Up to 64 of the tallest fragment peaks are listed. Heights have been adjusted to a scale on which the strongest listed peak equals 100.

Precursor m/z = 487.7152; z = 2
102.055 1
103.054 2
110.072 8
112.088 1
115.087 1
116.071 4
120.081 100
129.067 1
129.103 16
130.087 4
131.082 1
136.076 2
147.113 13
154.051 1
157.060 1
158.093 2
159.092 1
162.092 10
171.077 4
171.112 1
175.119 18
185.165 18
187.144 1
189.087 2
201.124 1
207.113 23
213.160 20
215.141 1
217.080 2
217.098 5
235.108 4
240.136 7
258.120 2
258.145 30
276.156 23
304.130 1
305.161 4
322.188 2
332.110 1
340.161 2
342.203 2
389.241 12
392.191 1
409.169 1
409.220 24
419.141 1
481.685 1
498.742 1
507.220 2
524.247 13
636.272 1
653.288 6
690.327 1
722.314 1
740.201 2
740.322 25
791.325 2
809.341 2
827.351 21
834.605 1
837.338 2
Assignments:
175.119  y_1
322.188  y_2
409.220  y_3
524.247  y_4
653.288  y_5
740.322  y_6
827.351  y_7
235.108  b_2
158.093  y_1-NH3
305.161  y_2-NH3
392.191  y_3-NH3
507.220  y_4-NH3
722.314  y_6-H2O
809.341  y_7-H2O
217.098  b_2-H2O
304.130  b_3-H2O
207.113  a_2
189.087  internal SE-CO
217.080  internal SE
332.110  internal SED
419.141  internal SSED
102.055  E immonium
112.088  R-NH3 immonium
120.081  F immonium
What it could be:
1. FSSEDSFR (99%)
Mods: none
Molecular formula: C42H59N11O16
Monoisotopic mass: 973.4141 Da
Share of listed intensity explained: 57%
Bond coverage: 7 of 7
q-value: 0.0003
Source protein: homocitrate synthase (lys-5, V5IKX8)
Residues: 169-176

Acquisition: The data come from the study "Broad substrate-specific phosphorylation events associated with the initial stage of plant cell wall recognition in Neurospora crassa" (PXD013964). organism=Neurospora crassa. Experimental condition: strain: FGSC 2489; genotype: wild type; medium: Vogel's salts, pre-grown on 2% sucrose; treatment: D-galacturonic acid + L-rhamnose; dose: 1 mM each; time: 2 minute. Proteolytic enzyme: trypsin. Which instrument? Q Exactive.